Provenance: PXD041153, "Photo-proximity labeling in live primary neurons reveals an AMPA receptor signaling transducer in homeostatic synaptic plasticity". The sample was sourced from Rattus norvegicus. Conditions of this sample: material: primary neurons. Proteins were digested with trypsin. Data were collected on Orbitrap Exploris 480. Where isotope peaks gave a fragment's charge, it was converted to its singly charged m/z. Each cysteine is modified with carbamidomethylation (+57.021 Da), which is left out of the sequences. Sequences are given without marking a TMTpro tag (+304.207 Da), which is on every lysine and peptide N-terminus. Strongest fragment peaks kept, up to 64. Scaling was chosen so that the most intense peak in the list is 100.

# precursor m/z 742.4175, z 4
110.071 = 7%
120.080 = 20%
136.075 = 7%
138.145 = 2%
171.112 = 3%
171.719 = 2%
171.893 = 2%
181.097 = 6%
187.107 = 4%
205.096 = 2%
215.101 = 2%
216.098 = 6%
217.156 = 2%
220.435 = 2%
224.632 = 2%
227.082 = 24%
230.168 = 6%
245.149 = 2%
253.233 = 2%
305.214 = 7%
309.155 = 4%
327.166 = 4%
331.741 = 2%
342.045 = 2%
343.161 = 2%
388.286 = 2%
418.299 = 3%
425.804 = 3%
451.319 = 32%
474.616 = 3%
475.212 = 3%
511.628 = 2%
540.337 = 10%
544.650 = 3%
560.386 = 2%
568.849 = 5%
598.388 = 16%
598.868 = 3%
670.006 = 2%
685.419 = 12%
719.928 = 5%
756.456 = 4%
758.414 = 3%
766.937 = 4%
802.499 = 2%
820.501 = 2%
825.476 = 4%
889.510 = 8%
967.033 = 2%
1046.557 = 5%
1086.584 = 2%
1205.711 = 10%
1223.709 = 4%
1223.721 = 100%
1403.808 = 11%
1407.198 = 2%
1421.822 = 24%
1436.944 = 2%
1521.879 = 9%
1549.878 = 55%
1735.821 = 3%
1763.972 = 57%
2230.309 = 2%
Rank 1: KLGGDGSPTQVDVSQFGSFK
Confidence: 99%
PTMs: only the fixed ones; Precursor mass error: +2.6 ppm; Share of listed intensity explained: 75%; Backbone bonds with an ion: 11 of 19; Protein match: Microtubule-associated protein 1B (Map1b, P15205); Location: 1488-1507; Organism: Rattus norvegicus; Neutral mass: 2965.641 Da; Order not shown by the fragments: K1-L2, G3-D5, P8-T9, V11-D12, V13-Q15, F16-G17
Fragment assignments: F immonium at 120.080 | int LG at 171.112 | int VS at 187.107 | int FG at 205.096 | int VD at 215.101 | int SQ at 216.098 | intact tag at 305.214 | int PTQ-H2O at 309.155 | int PTQ at 327.166 | int QVD at 343.161 | b2++ at 425.804 | y1 at 451.319 | b5++ at 540.337 | b6++ at 568.849 | y2 at 598.388 | y3 at 685.419 | b10-NH3++ at 766.937 | y5 at 889.510 | b14-NH3++ at 967.033 | y7-H2O at 1086.584 | b7-H2O at 1205.711 | b7 at 1223.721 | b9-H2O at 1403.808 | b9 at 1421.822 | a10 at 1521.879 | b10 at 1549.878 | b12 at 1763.972